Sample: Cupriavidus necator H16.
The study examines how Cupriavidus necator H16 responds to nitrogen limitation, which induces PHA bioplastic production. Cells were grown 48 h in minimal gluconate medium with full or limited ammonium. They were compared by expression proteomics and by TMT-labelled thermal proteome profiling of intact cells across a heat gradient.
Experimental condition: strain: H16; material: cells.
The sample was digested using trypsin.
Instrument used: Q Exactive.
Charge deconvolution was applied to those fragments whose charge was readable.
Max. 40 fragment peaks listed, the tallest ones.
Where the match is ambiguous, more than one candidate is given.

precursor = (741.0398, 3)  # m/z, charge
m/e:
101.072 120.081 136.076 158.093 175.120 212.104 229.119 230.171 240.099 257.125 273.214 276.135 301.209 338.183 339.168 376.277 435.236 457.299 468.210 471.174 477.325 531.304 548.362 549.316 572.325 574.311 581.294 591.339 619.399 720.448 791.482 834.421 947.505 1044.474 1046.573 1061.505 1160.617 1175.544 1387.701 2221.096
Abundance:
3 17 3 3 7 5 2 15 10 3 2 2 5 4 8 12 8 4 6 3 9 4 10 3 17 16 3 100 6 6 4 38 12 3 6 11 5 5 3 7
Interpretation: [TMT6plex]-AGVDFDLVNPEEDPRYR
Probability correct: 0.99
Modified residues: a TMT 6/10/11-plex tag on the N-terminus
Chemical formula: C95[13C]4H150N25[15N]O32
Theoretical neutral mass: 2220.1014 Da
Precursor mass error: -1.7 ppm
Intensity explained: 73%
Source protein: Malic enzyme (NADP) (maeB, Q0KCX7)
Protein's organism: Cupriavidus necator
Precursor neutral mass: 2220.098 Da
Ion assignments: y4 (591.339); b6 (834.421); imm(F) (120.081); b4 (572.325); y4-17 (574.311); whole tag (230.171); b7 (947.505); y8 (1061.505); y1 (175.120); b8 (1046.573); b1 (301.209); y9 (1175.544); b9 (1160.617); NP internal (212.104); b3 (457.299); y2 (338.183); imm(Y) (136.076); y8-17 (1044.474); y1-17 (158.093); y11 (1387.701); PEED internal (471.174); DL internal (229.119); a1 (273.214)